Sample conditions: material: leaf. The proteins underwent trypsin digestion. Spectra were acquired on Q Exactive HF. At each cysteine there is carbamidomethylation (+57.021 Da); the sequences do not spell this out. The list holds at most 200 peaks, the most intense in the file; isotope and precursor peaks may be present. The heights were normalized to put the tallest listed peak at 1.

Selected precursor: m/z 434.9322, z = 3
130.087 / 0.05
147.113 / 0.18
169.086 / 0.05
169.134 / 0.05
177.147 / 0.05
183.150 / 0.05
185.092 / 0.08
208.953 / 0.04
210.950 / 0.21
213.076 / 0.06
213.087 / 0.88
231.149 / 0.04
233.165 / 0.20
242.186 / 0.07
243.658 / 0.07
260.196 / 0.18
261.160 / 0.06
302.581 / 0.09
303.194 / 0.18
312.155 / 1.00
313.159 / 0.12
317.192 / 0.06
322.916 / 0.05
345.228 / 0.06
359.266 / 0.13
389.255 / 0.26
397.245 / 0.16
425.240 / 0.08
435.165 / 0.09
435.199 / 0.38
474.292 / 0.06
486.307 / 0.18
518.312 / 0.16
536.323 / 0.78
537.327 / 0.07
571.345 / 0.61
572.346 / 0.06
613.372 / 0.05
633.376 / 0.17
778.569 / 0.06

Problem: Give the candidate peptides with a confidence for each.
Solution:
  FLKFPVPDVIK (99%)

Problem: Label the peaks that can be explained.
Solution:
- y1-NH3, 130.087
- y1, 147.113
- internal PD-CO, 185.092
- internal PD, 213.087
- a2, 233.165
- y2-H2O, 242.186
- y2, 260.196
- b2, 261.160
- internal VPD, 312.155
- internal VPD 13C, 313.159
- b5++, 317.192
- y3, 359.266
- b3, 389.255
- internal PDVI, 425.240
- y4, 474.292
- internal LKFP, 486.307
- b4-H2O, 518.312
- b4, 536.323
- b4 13C, 537.327
- y5, 571.345
- y5 13C, 572.346
- b5, 633.376

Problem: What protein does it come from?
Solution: Lipoxygenase (KK1_007736, A0A151U6X0), residues 341 to 351.

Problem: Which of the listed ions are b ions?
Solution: b2, b3, b4 and b5.

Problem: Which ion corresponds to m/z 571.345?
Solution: m/z: 571.345 | Ion: y5 | Description: the last 5 residues (PDVIK), charge 1+

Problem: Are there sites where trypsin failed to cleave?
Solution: Cleavage was missed after K3, for a total of 1.